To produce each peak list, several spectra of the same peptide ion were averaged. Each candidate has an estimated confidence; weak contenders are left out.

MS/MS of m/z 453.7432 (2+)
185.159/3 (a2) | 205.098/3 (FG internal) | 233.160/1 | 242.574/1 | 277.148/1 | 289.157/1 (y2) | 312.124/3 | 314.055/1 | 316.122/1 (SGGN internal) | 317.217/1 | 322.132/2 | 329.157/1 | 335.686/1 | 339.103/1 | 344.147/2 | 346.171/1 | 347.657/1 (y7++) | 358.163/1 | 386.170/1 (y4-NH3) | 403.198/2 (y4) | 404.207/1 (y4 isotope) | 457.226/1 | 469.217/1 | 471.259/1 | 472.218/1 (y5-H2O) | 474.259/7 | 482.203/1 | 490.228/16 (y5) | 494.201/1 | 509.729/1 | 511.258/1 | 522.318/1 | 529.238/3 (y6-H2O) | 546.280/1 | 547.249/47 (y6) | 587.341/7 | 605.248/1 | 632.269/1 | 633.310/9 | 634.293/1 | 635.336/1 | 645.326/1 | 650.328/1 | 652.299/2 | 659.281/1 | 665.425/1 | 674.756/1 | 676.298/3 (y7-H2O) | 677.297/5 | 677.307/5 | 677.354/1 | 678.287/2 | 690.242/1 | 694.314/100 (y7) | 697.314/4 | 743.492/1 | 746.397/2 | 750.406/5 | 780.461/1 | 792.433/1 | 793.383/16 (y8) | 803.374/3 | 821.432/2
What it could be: {"LVFGSGGNR": 0.99}
Modified residues: none
Elemental formula: C39H63N13O12
Matched intensity: 68%

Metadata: Sample organism: Zea mays. Fragmentation = CID.